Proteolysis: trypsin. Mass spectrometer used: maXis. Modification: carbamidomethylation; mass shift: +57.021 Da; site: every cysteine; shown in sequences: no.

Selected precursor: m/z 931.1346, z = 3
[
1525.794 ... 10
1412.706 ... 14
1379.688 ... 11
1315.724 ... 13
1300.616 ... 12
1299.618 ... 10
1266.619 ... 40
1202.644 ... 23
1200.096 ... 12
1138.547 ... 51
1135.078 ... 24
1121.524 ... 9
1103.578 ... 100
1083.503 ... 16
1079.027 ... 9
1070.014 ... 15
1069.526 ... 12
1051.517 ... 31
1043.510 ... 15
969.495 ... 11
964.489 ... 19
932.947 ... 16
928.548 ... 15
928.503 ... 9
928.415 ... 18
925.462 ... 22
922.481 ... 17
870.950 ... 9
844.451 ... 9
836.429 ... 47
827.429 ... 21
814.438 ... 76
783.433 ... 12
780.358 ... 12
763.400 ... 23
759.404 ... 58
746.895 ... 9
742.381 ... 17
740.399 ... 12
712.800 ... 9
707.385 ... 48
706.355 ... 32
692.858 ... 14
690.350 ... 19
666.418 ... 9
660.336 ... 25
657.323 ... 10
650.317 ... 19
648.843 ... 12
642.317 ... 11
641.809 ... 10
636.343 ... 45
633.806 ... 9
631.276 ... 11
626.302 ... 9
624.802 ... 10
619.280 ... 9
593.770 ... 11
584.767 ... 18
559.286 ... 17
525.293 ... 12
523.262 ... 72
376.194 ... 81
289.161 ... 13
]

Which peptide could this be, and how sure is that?
VEHLVDEYNSLLLQSSQEALFSNR
Assignment confidence: high

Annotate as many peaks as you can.
289.161 (y2) | 376.194 (y3) | 523.262 (y4) | 584.767 (b10-H2O++) | 593.770 (b10++) | 624.802 (y11-H2O++) | 633.806 (y11++) | 636.343 (y5) | 641.809 (b11-NH3++) | 650.317 (b11++) | 690.350 (y12++) | 707.385 (y6) | 746.895 (y13++) | 763.400 (b13++) | 827.429 (b14++) | 836.429 (y7) | 870.950 (b15++) | 925.462 (prec-NH3+++) | 964.489 (y8) | 969.495 (b17-H2O++) | 1051.517 (y9) | 1069.526 (b19-H2O++) | 1070.014 (b19-NH3++) | 1121.524 (y10-NH3) | 1135.078 (b20++) | 1138.547 (y10) | 1200.096 (b21-NH3++) | 1266.619 (y11) | 1299.618 (b11) | 1300.616 (b23-NH3++) | 1379.688 (y12) | 1412.706 (b12) | 1525.794 (b13)
Likely also present: FSPNTLVPTIVSASWDK [z=2] - 660.336 (b6) | 759.404 (b7) | 1103.578 (y10) | 1202.644 (y11) | 1315.724 (y12)